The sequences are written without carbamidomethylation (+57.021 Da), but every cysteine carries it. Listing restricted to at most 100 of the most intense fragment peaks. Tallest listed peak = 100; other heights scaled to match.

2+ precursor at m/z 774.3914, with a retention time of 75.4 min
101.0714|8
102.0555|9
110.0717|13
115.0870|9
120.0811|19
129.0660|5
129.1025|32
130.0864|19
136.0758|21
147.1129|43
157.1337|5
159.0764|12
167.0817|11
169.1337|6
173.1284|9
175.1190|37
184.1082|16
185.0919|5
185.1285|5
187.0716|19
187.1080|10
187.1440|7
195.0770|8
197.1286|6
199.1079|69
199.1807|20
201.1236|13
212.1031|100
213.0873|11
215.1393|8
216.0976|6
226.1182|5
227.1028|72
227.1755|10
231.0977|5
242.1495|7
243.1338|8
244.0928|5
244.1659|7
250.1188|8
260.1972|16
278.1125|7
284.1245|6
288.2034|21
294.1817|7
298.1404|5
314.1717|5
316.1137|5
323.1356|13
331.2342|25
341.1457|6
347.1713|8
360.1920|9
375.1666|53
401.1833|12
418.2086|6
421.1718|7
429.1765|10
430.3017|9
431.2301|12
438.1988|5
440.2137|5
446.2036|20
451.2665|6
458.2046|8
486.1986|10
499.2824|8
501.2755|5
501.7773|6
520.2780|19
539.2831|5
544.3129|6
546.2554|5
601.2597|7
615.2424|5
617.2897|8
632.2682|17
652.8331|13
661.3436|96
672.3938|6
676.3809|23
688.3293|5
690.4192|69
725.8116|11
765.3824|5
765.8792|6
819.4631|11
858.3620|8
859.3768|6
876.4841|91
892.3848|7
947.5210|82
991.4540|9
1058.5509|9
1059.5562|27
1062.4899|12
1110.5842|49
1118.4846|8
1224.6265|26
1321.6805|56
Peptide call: PEPNYAGEPYVAIK [99%]
Modifications: none
Theoretical neutral mass: 1546.7668 Da
Measured neutral mass: 1546.768 Da
Order taken from the database: P1-E2, P9-Y10
Fragment assignments: 101.0714 (int(AG-CO)), 102.0555 (E immonium), 129.0660 (int(AG)), 129.1025 (y1-H2O), 130.0864 (y1-NH3), 136.0758 (Y immonium), 147.1129 (y1), 157.1337 (int(AI-CO)), 159.0764 (int(GE-CO)), 184.1082 (int(PN-CO)), 185.1285 (int(AI)), 187.0716 (int(GE)), 199.1079 (a2), 212.1031 (int(PN)), 227.1028 (b2), 250.1188 (int(NY-CO)), 260.1972 (y2), 278.1125 (int(NY)), 284.1245 (int(GEP)), 323.1356 (int(EPN-H2O)), 331.2342 (y3), 341.1457 (int(EPN)), 360.1920 (int(PYV)), 375.1666 (int(PNY)), 421.1718 (b4-NH3), 430.3017 (y4), 431.2301 (int(PYVA)), 438.1988 (b4), 446.2036 (int(PNYA)), 544.3129 (int(PYVAI)), 601.2597 (b5), 632.2682 (int(PNYAGE)), 652.8331 (y12-NH3++), 661.3436 (y12++), 690.4192 (y6), 765.3824 (precursor-H2O++), 765.8792 (precursor-NH3++), 819.4631 (y7), 858.3620 (b8), 876.4841 (y8), 947.5210 (y9), 1110.5842 (y10), 1118.4846 (b10), 1224.6265 (y11), 1321.6805 (y12)

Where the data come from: The specimen is from Homo sapiens. Experimental condition: material: saliva; clinical group: healthy; fraction: 1. MS2 fragmentation method: HCD.